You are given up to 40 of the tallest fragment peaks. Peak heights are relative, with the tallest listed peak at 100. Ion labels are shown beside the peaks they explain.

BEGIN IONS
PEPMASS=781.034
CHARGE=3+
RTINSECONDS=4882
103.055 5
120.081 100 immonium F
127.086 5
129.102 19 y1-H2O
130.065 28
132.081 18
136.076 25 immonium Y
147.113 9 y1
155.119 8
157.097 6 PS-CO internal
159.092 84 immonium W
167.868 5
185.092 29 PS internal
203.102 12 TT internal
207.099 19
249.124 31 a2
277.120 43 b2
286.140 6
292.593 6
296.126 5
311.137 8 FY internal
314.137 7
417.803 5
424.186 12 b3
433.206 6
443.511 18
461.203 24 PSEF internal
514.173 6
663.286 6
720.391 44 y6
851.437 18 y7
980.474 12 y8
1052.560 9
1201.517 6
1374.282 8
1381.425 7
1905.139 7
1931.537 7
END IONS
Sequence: FEFYTTTVDWAEMPSEFIK (strong, 90%)
Mods: none; Molecular formula: C111H153N21O33S; Matched intensity: 71%; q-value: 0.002; Stretches of unproven order: F1-E2, Y4-A11, P14-I18

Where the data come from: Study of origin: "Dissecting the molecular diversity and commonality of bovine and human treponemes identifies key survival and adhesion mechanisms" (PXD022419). Conditions of this sample: material: cell pellet. The proteins underwent trypsin digestion. Spectra were acquired on Q Exactive.